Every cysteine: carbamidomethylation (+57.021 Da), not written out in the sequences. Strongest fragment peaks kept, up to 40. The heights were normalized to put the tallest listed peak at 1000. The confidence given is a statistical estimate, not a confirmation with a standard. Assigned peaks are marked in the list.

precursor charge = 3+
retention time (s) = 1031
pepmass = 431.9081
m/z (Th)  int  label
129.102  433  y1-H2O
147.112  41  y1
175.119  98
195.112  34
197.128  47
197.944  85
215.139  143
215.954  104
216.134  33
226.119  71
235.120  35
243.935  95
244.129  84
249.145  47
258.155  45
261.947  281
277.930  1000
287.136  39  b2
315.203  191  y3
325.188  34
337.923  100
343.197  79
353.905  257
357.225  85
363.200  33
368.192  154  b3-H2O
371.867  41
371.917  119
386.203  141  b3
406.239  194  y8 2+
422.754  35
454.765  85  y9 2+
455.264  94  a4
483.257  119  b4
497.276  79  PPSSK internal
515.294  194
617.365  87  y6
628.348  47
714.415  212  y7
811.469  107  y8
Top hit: [Carbamyl]-DKVPPPSSKPAK
P(correct): 25%
Neutral mass: 1292.702 Da

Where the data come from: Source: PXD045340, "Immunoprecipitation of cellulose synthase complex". Species of origin: Arabidopsis thaliana. Experimental condition: material: seedlings; genotype: expressing LTi6b-GFP; treatment: control bait LTi6b-GFP; time: 10 days old; extract: GFP-Trap immunoprecipitation, on-bead trypsin digest. Digestion: trypsin. Spectra from Q Exactive, fragmentation method HCD.